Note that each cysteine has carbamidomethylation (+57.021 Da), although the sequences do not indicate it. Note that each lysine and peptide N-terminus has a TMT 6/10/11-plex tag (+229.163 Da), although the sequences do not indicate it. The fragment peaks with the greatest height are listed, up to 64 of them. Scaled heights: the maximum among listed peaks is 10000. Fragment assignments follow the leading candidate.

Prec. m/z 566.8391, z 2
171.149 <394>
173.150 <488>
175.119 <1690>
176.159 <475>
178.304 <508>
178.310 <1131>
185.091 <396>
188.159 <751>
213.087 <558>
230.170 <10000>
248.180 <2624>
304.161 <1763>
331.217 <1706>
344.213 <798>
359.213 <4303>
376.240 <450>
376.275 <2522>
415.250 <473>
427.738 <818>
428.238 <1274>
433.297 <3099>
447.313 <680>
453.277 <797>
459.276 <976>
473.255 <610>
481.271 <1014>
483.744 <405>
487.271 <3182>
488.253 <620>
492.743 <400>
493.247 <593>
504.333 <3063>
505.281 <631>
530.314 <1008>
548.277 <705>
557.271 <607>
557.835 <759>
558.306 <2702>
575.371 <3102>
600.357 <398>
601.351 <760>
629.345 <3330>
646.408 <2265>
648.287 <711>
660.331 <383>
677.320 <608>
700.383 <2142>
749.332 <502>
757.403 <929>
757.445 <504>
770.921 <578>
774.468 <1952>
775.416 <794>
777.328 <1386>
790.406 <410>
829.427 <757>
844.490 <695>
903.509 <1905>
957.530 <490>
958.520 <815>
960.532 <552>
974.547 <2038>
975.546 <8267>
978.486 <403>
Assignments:
376.275	y1
433.297	y2
504.333	y3
575.371	y4
646.408	y5
774.468	y6
359.213	b1
487.271	b2
558.306	b3
629.345	b4
700.383	b5
757.403	b6
757.445	y6-NH3
331.217	a1
459.276	a2
530.314	a3
601.351	a4
557.835	prec-H2O(2+)
230.170	cleaved tag
Top candidate: EQAAAGK
Probability: 0.99
Mods: only the fixed ones; Theoretical neutral mass: 1131.6654 Da; Precursor mass error: -1.5 ppm; Explained intensity: 53%; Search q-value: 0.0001; Measured neutral mass: 1131.664 Da; Stretches of unproven order: none

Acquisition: Sample from Mus musculus. The sample: material: jejunal tissue. Proteins were proteolysed with trypsin. Precursors were fragmented using HCD; instrument: Orbitrap Fusion Lumos.